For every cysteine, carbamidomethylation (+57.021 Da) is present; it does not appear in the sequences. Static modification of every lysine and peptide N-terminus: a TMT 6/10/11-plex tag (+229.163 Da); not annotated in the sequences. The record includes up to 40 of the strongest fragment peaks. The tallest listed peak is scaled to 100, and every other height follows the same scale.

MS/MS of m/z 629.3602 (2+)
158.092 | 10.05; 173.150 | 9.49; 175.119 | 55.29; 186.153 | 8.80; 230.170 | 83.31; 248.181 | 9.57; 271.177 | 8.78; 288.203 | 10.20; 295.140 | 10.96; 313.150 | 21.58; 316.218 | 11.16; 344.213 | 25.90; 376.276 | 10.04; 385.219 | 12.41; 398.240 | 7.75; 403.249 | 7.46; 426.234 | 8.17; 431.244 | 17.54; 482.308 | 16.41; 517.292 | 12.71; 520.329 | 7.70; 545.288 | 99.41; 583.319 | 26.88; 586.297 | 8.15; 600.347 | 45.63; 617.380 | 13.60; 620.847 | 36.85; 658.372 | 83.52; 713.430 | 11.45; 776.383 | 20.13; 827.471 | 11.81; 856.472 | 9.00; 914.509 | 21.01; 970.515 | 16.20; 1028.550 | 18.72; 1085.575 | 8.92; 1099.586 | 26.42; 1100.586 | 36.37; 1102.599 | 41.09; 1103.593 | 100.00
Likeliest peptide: NSNIPTNLR, 99%
Formula: C50[13C]4H93N16[15N]O17; Calculated mass: 1256.7040 Da; Protein match: Fibrinogen beta chain (FGB, P02675); Position in protein: 188-196; Protein's organism: Homo sapiens; Cleavage: one end was not made by the enzyme; Order not fixed by the main ion series: P5-T6
Assigned peaks: 545.288 is b(3), 658.372 is b(4), 230.170 is intact tag, 175.119 is y(1), 600.347 is y(5), 620.847 is prec-NH3++, 583.319 is y(5)-NH3, 344.213 is b(1), 313.150 is int(PTN), 914.509 is y(8), 431.244 is b(2), 970.515 is b(7), 517.292 is a(3), 385.219 is y(3)-NH3, 827.471 is y(7), 713.430 is y(6), 316.218 is a(1), 295.140 is int(PTN-H2O), 288.203 is y(2), 158.092 is y(1)-NH3, 856.472 is b(6), 271.177 is y(2)-NH3, 426.234 is int(NIPT), 403.249 is a(2)

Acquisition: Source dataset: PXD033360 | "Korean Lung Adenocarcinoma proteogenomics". Species: Homo sapiens. Recorded for this sample: material: lung tissue; clinical group: never-smoker lung adenocarcinoma without EGFR or ALK alteration; extract: tryptic peptides, high-pH reversed-phase fraction, global proteome; fraction: 10. Digestion enzyme: trypsin. Spectra were recorded on Q Exactive using HCD fragmentation.